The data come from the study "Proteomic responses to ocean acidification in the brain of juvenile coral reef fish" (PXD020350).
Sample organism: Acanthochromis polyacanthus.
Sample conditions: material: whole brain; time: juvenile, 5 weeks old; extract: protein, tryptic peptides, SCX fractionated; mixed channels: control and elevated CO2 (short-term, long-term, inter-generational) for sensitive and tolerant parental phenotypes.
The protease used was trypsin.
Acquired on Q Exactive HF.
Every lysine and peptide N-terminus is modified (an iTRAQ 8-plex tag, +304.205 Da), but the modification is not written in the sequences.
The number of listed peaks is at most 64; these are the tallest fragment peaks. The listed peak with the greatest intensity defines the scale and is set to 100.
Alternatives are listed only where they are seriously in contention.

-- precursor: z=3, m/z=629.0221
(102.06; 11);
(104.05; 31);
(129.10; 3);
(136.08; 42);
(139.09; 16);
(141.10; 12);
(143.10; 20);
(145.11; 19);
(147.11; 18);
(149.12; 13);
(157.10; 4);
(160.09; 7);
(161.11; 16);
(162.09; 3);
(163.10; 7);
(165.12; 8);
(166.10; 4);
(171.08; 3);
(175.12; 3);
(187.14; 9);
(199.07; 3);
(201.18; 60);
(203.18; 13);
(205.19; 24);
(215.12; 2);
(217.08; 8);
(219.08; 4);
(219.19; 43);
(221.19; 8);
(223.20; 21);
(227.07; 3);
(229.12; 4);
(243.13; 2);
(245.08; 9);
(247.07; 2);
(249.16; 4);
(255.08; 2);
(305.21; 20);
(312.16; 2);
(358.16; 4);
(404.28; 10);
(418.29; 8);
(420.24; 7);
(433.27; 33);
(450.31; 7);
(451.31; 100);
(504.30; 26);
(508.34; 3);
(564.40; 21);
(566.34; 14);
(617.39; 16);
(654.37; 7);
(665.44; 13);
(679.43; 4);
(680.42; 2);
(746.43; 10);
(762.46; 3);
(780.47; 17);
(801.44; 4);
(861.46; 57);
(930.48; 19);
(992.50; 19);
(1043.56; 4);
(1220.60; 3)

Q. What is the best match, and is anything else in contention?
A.
* QALEDMLDTLK	near certain, 99%

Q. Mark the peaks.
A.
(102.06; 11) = immonium E;
(104.05; 31) = immonium M;
(129.10; 3) = unassigned;
(136.08; 42) = unassigned;
(139.09; 16) = unassigned;
(141.10; 12) = unassigned;
(143.10; 20) = unassigned;
(145.11; 19) = unassigned;
(147.11; 18) = unassigned;
(149.12; 13) = unassigned;
(157.10; 4) = unassigned;
(160.09; 7) = unassigned;
(161.11; 16) = unassigned;
(162.09; 3) = unassigned;
(163.10; 7) = unassigned;
(165.12; 8) = unassigned;
(166.10; 4) = unassigned;
(171.08; 3) = unassigned;
(175.12; 3) = unassigned;
(187.14; 9) = unassigned;
(199.07; 3) = unassigned;
(201.18; 60) = unassigned;
(203.18; 13) = unassigned;
(205.19; 24) = unassigned;
(215.12; 2) = unassigned;
(217.08; 8) = unassigned;
(219.08; 4) = unassigned;
(219.19; 43) = unassigned;
(221.19; 8) = unassigned;
(223.20; 21) = unassigned;
(227.07; 3) = unassigned;
(229.12; 4) = unassigned;
(243.13; 2) = unassigned;
(245.08; 9) = unassigned;
(247.07; 2) = unassigned;
(249.16; 4) = unassigned;
(255.08; 2) = unassigned;
(305.21; 20) = intact tag;
(312.16; 2) = unassigned;
(358.16; 4) = int. LED;
(404.28; 10) = unassigned;
(418.29; 8) = unassigned;
(420.24; 7) = unassigned;
(433.27; 33) = b1;
(450.31; 7) = unassigned;
(451.31; 100) = y1;
(504.30; 26) = b2;
(508.34; 3) = unassigned;
(564.40; 21) = y2;
(566.34; 14) = unassigned;
(617.39; 16) = b3;
(654.37; 7) = unassigned;
(665.44; 13) = y3;
(679.43; 4) = unassigned;
(680.42; 2) = unassigned;
(746.43; 10) = b4;
(762.46; 3) = y4-H2O;
(780.47; 17) = y4;
(801.44; 4) = unassigned;
(861.46; 57) = b5;
(930.48; 19) = unassigned;
(992.50; 19) = b6;
(1043.56; 4) = unassigned;
(1220.60; 3) = b8